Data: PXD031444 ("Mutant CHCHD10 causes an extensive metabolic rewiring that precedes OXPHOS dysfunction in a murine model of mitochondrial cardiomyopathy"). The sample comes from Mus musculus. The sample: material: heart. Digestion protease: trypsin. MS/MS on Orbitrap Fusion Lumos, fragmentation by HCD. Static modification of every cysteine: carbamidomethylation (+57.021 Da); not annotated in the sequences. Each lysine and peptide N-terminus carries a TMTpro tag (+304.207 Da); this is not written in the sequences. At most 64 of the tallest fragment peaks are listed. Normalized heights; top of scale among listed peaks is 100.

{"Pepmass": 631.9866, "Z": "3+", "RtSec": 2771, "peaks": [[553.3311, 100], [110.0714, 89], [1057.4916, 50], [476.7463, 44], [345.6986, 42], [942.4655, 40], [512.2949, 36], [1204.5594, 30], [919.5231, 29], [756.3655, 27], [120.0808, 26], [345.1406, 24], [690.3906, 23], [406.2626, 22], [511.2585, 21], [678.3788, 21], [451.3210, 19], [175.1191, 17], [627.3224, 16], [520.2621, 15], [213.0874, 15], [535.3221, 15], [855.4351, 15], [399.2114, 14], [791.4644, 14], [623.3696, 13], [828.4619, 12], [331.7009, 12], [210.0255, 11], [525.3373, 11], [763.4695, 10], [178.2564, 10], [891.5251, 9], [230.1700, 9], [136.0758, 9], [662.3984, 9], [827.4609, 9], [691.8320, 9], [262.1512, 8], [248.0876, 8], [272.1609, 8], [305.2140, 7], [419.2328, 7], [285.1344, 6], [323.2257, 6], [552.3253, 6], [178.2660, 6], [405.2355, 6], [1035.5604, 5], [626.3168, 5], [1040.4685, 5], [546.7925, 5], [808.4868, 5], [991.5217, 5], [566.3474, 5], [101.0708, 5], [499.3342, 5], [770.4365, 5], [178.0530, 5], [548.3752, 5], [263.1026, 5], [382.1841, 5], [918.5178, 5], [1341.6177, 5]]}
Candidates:
1) TFHFDSVEDIHSR [99%]
Matched intensity: 69%; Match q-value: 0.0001; Source protein: Leukocyte elastase inhibitor A (Serpinb1a, Q9D154); Protein's organism: Mus musculus; Precursor neutral mass: 1892.938 Da; Order not fixed by the main ion series: none
Explained peaks: 175.1191 -> y1; 262.1512 -> y2; 399.2114 -> y3; 512.2949 -> y4; 627.3224 -> y5; 756.3655 -> y6; 855.4351 -> y7; 942.4655 -> y8; 1057.4916 -> y9; 1204.5594 -> y10; 1341.6177 -> y11; 406.2626 -> b1; 553.3311 -> b2; 690.3906 -> b3; 345.6986 -> b3++; 419.2328 -> b4++; 476.7463 -> b5++; 520.2621 -> b6++; 691.8320 -> b9++; 382.1841 -> y3-NH3; 1040.4685 -> y9-NH3; 535.3221 -> b2-H2O; 511.2585 -> b6-H2O++; 525.3373 -> a2; 662.3984 -> a3; 626.3168 -> precursor-NH3+++; 263.1026 -> FD internal; 285.1344 -> FH internal; 110.0714 -> H immonium; 120.0808 -> F immonium; 305.2140 -> intact tag